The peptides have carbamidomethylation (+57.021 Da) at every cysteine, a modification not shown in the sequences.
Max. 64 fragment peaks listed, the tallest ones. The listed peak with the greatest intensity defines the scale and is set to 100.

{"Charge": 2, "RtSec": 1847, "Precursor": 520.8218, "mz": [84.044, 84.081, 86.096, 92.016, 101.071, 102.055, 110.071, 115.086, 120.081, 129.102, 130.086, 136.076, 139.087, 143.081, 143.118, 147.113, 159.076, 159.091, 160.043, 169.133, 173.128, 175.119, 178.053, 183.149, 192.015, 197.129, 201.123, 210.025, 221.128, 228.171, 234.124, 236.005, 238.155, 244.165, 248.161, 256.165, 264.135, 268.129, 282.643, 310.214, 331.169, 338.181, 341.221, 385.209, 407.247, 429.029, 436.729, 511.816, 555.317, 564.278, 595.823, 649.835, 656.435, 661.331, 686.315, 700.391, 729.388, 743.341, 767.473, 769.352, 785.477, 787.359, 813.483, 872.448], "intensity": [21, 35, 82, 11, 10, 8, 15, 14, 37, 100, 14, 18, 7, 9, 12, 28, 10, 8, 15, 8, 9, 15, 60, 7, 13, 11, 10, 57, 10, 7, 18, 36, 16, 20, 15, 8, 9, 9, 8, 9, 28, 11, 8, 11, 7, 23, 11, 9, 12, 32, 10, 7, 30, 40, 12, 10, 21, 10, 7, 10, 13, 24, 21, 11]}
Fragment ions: {"y1": 147.113, "y2": 248.161, "y6": 656.435, "y7": 785.477, "b2": 256.165, "b3": 385.209, "y1-NH3": 130.086, "y7-H2O": 767.473, "b2-H2O": 238.155, "a1": 129.102, "a2": 228.171, "prec-H2O++": 511.816, "internal PVL": 310.214, "imm. E-H2O": 84.044, "imm. K-NH3": 84.081, "imm. L/I": 86.096, "imm. E": 102.055}
Sequence: K(+27.99)VEPVLVTK [0.30]; alternatively (+27.99)-KVEPVLVTK [0.10]; alternatively something unlisted [0.60]
Neutral mass: 1039.629 Da

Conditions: The sample was sourced from Mus musculus. Conditions of this sample: material: keratinocytes; genotype: Cre-inducible TurboID-MAP3K1 transgenic. Digestion was done with trypsin. The spectra come from Orbitrap Eclipse, and fragmentation was by HCD.